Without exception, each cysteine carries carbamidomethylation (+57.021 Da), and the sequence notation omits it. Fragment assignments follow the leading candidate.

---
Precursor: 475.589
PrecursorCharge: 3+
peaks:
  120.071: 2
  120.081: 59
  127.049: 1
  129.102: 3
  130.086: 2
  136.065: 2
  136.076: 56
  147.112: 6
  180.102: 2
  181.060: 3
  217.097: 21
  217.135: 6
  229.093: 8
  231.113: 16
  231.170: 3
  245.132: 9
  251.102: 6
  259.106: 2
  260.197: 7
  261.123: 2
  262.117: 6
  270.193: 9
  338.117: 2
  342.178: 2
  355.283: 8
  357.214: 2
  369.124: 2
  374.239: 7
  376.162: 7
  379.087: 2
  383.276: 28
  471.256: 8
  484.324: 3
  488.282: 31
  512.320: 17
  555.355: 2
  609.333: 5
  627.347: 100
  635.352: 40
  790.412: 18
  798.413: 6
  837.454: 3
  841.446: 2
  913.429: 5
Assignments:
120.08 → F immonium
129.10 → y1-H2O
130.09 → y1-NH3
136.08 → Y immonium
147.11 → y1
229.09 → int NN
260.20 → y2
262.12 → int FN
270.19 → b2
342.18 → int NNL
355.28 → a3
357.21 → y3-NH3
374.24 → y3
376.16 → int FNN
383.28 → b3
471.26 → y4-NH3
484.32 → a4
488.28 → y4
512.32 → b4
609.33 → b5-H2O
627.35 → b5
635.35 → y5
790.41 → b6
798.41 → y6
Match: RLIEDYFNNLK
Probability: 99%
Lower-ranked matches: none in contention
Mods: none; Molecular formula: C65H101N17O19; Share of listed intensity explained: 82%; Backbone bonds with an ion: 9 of 10; Source protein: Alanyl-tRNA editing protein Aarsd1 (LOC113498042, A0A7E5VZF1); Residues: 400-410; Taxon: Trichoplusia ni; Residues whose order the peaks leave open: R1-L2

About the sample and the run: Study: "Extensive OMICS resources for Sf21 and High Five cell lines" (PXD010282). The study covers Spodoptera frugiperda and Trichoplusia ni. Recorded for this sample: strain: High Five; material: cells; extract: tryptic peptides, high pH reversed-phase prefractionated; method: MaxQuant Andromeda peak list, HCD FTMS. The digestion used trypsin. Note that fragments of known charge are reported as if singly charged.